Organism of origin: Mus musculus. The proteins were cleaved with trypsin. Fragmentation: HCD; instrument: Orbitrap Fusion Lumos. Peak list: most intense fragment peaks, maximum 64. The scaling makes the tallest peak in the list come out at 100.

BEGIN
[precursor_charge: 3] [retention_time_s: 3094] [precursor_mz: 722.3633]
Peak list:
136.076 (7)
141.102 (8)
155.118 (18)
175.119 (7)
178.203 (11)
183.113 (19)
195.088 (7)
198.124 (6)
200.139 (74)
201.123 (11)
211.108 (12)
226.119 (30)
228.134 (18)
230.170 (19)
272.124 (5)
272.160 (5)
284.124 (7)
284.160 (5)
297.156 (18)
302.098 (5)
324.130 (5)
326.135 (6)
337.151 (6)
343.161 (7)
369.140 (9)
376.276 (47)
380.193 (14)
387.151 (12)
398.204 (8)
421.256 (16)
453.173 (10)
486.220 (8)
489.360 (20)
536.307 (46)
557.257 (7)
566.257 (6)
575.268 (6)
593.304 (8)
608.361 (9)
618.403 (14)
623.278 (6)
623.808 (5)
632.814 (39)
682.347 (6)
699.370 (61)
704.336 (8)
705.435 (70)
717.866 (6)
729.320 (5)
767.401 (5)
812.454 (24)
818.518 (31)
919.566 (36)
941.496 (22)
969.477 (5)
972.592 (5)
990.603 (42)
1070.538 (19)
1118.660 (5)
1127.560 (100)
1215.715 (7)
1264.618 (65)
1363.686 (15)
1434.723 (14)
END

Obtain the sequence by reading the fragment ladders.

The precursor, m/z 722.3633 with charge state 3+, has neutral mass 2164.068 Da.

Series: y; read from: C-terminus; start: water plus a proton (19.018):
y1 376.276: +357.258 = K(+229.16)
y2 536.307: +160.031 = C(+57.02)
y3 699.370: +163.063 = Y
y4 812.454: +113.084 = L/I
y5 941.496: +129.042 = E
y6 1070.538: +129.042 = E
y7 1127.560: +57.022 = G
y8 1264.618: +137.058 = H
y9 1363.686: +99.068 = V
y10 1434.723: +71.037 = A
The gap from the last y ion to the whole peptide (MH+) is 730.35, which corresponds to a gap that this step does not resolve

b series, N-terminal end first, starting from the mass of a proton (1.007):
b2 228.134: +227.127 = perhaps A + R, or L/I + N, or Q + V (order unknown)
b3 343.161: +115.027 = D

The complement of y 1434.723 lies 388.20 from b 343.161: a gap that this step does not resolve

Reading, N- to C-terminus: [227.127 Da]D[388.20 Da]AVHGEELYC(cam)K(tmt) (unresolved stretches are given as masses). L is written for L/I.

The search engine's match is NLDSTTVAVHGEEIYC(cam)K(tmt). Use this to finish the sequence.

The gap of 227.127 is NL, calculated 227.127.
The gap of 388.20 is STTV, calculated 388.196.
Total: 2164.067 Da calculated, 2164.068 Da from the precursor.

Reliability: 99%
Matched peaks: 136.076 Imm-Y, 183.113 internal-TV-H2O, 195.088 internal-HG, 200.139 a2+, 201.123 internal-TV, 211.108 b2-NH3+, 228.134 b2+, 230.170 cleaved tag, 272.160 internal-TVA, 324.130 internal-HGE, 326.135 b3-NH3+, 343.161 b3+, 376.276 y1+, 453.173 internal-HGEE, 536.307 y2+, 623.808 y8-H2O++, 632.814 y8++, 682.347 y9++, 699.370 y3+, 717.866 y10++, 767.401 y11++, 812.454 y4+, 941.496 y5+, 969.477 y15++, 1070.538 y6+, 1127.560 y7+, 1264.618 y8+, 1363.686 y9+, 1434.723 y10+